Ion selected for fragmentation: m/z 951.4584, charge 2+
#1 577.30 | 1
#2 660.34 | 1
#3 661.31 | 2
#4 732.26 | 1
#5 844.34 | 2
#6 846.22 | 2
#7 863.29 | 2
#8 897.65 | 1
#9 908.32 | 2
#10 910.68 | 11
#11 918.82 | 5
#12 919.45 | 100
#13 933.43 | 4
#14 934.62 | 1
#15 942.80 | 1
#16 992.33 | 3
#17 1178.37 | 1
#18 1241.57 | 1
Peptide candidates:
- [TMT6plex]-STNEAMEWM[Oxidation]NSK[TMT6plex] (prob. 90%)
Mods: a TMT 6/10/11-plex tag on the N-terminus, oxidation on M9 and a TMT 6/10/11-plex tag on K12
Calculated mass: 1900.9065 Da
Matched intensity: 12%
From protein: Heat shock 70 kDa protein 4 (Hspa4, Q61316)
Organism: Mus musculus
Measured neutral mass: 1900.902 Da
Assignments:
577.30  y3
661.31  b4
910.68  y5
992.33  b7

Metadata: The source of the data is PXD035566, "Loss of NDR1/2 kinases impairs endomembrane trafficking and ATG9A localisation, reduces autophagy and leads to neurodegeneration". The biological material was derived from Mus musculus. Sample conditions: strain: C57BL/6J background; material: hippocampus; time: postnatal day 20; extract: total proteome (phospho-enrichment flow-through), high-pH reversed-phase fraction; tmt mix: 5 control and 5 Ndr1/2 double knockout hippocampi; fraction: high-pH fraction 4. The digesting enzyme was trypsin. Instrument: Orbitrap Eclipse; fragmentation: CID. Fragments were measured at unit resolution, so match them within 0.5 m/z.